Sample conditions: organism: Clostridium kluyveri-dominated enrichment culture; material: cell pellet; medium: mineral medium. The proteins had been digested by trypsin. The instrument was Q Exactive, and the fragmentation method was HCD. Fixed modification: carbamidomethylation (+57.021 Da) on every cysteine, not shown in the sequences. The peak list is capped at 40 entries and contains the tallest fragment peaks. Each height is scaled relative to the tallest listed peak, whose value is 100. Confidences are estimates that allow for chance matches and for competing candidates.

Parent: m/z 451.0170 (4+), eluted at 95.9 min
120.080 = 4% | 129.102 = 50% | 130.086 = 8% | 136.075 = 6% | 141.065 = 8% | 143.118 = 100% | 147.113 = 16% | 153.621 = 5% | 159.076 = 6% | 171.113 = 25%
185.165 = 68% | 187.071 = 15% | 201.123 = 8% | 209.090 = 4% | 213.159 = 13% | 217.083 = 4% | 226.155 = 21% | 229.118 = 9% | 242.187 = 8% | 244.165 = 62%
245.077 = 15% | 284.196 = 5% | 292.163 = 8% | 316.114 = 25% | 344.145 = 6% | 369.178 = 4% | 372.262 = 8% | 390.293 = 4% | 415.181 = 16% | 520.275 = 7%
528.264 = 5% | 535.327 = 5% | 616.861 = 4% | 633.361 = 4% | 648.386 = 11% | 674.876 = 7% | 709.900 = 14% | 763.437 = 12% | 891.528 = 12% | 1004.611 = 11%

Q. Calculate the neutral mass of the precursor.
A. Mass (neutral) 1800.039 Da, computed as (m/z − 1.00728) × 4.

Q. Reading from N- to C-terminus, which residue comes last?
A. Lysine, written K.

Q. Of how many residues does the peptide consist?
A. The peptide is 16 residues long.

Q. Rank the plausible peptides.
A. AVLVADEVLKDLYKPK, 0.99

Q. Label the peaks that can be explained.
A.
y1 147.113
y2 244.165
y3 372.262
y4 535.327
y6 763.437
y7 891.528
y8 1004.611
y10++ 616.861
y12++ 709.900
b2 171.113
b3 284.196
y1-H2O 129.102
y1-NH3 130.086
y2-H2O 226.155
a2 143.118
int AD-CO 159.076
int VL-CO 185.165
int AD 187.071
int EV-CO 201.123
int VL 213.159
int DE-CO 217.083
int EV 229.118
int LK 242.187
int DE 245.077
int YK 292.163
int ADE 316.114
int DEV 344.145
int VADE 415.181
int KDLY 520.275
immonium Y 136.075

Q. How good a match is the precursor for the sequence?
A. The computed m/z is 451.0172; the error is therefore -0.4 ppm.

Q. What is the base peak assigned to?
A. At m/z 143.118 the ion is a2, which denotes the first 2 residues (AV), charge 1+, minus CO.